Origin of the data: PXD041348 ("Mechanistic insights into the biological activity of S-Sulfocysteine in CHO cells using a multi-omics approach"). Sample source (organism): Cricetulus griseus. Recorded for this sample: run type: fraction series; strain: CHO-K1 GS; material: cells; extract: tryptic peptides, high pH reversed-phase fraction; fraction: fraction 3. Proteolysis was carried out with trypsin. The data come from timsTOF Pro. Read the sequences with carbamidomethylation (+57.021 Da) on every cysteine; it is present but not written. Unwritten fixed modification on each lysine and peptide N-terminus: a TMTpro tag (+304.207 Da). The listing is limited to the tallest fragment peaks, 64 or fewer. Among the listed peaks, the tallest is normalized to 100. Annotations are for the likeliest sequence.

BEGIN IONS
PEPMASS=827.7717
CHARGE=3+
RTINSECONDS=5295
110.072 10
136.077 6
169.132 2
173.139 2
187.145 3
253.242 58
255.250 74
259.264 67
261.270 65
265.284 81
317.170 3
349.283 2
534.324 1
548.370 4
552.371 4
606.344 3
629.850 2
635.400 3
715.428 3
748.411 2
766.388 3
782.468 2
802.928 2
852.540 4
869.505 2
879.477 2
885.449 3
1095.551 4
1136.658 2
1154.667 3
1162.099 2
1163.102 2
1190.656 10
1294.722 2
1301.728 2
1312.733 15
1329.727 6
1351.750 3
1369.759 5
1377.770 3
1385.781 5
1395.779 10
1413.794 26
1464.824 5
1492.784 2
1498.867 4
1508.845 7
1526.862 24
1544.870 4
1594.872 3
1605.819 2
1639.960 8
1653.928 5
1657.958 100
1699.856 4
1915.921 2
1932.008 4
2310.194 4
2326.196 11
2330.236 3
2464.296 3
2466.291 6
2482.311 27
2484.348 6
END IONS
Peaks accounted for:
mz,ion
548.370,y2
635.400,y3
782.468,y4
869.505,y5
1190.656,y8
1932.008,y15
766.388,b5
879.477,b6
1095.551,b8
1699.856,b14
1369.759,y10-NH3
1915.921,b16-H2O
110.072,H immonium
Peptide matches: {"SGTESLSEPVPSHSFSPK": "80%"}